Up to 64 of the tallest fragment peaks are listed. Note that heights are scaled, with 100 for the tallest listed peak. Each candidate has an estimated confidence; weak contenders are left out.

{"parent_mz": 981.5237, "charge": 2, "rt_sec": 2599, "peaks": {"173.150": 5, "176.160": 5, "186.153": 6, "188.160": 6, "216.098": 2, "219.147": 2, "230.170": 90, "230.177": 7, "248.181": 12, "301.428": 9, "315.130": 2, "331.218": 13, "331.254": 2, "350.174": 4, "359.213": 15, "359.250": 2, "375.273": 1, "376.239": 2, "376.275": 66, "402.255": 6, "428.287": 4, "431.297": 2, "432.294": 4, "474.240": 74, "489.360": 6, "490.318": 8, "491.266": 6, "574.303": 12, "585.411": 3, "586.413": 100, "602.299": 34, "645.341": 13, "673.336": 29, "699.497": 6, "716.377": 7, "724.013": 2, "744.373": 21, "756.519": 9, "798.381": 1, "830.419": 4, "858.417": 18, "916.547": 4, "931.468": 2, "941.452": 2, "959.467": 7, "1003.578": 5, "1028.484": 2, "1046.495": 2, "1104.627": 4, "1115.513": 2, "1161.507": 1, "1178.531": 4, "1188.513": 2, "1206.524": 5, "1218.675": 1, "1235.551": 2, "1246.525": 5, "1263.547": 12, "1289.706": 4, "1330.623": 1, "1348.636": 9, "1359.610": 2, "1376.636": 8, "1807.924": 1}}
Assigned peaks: 376.275 = y1, 489.360 = y2, 586.413 = y3, 699.497 = y4, 756.519 = y5, 916.547 = y6, 1003.578 = y7, 1104.627 = y8, 1218.675 = y9, 1289.706 = y10, 359.213 = b1, 474.240 = b2, 602.299 = b3, 673.336 = b4, 744.373 = b5, 858.417 = b6, 959.467 = b7, 1046.495 = b8, 1206.524 = b9, 1263.547 = b10, 1376.636 = b11, 359.250 = y1-NH3, 941.452 = b7-H2O, 1028.484 = b8-H2O, 1188.513 = b9-H2O, 1246.525 = b10-NH3, 1359.610 = b11-NH3, 331.218 = a1, 574.303 = a3, 645.341 = a4, 716.377 = a5, 830.419 = a6, 931.468 = a7, 1178.531 = a9, 1235.551 = a10, 1348.636 = a11, 216.098 = internal NT, 315.130 = internal DQA, 230.170 = tag ion
Rank 1: (+229.16)-EDQAANTSC(+57.02)GLPLK(+229.16) (99%)
Modifications: a TMT 6/10/11-plex tag on the N-terminus, carbamidomethylation on C9 and a TMT 6/10/11-plex tag on K14
Molecular formula: C77[13C]8H142N20[15N]2O28S
Species: Mus musculus
Neutral mass: 1961.033 Da

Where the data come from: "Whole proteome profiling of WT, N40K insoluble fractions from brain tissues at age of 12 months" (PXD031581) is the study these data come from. Sample species: Mus musculus. Digested with trypsin. Setup: Q Exactive HF, HCD.